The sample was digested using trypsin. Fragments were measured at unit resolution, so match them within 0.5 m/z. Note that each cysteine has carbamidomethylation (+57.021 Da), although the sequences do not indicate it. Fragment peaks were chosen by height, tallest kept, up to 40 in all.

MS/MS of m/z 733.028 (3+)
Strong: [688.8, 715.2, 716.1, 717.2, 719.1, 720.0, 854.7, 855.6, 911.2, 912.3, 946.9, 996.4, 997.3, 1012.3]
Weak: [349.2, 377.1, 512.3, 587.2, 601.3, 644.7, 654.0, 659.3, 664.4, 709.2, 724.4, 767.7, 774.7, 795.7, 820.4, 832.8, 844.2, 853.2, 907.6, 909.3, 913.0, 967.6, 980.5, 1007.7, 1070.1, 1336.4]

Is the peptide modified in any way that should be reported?
Yes. Modification entry: carbamylation on the N-terminus.

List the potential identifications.
#1 (carb)-YGIICMEDLIHEIYTVGK (0.85)

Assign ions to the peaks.
911.2 y15²⁺, 854.7 y14²⁺, 996.4 y17²⁺, 709.2 y12²⁺, 967.6 y16²⁺, 664.4 y17³⁺, 644.7 y11²⁺, 377.1 b3, 774.7 y13²⁺, 349.2 a3